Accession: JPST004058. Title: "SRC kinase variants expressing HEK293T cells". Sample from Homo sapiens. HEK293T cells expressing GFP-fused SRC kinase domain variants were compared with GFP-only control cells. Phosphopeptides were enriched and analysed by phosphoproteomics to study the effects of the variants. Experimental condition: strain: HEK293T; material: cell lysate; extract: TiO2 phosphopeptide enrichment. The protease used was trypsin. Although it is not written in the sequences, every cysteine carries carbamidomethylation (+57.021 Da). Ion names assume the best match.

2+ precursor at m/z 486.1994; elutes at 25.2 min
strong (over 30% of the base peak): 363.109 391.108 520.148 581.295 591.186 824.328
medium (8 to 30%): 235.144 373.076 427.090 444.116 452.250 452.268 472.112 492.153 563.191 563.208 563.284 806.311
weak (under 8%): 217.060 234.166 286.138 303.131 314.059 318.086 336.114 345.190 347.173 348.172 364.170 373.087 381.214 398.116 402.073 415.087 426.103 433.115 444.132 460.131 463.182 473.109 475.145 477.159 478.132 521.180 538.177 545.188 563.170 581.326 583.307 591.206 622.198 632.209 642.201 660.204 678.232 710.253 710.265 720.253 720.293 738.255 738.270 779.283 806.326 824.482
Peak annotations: 824.33 (y6) | 520.15 (b3) | 591.19 (b4) | 581.30 (y5) | 363.11 (a2) | 391.11 (b2) | 444.12 (internal Y[+79.9663]EA) | 492.15 (a3) | 563.19 (a4) | 452.25 (y4) | 806.31 (y6-H2O) | 563.28 (y5-H2O) | 381.21 (y3) | 710.27 (a5) | 720.25 (b5-H2O) | 738.26 (b5)
Shortlist:
1. FY[+79.9663]EAFSK, secure, 99%
Modifications: phosphorylation on Y2 | Chemical formula: C44H59N8O15P | Precursor mass error: +0.5 ppm | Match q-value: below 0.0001 | Residues whose order the peaks leave open: S6-K7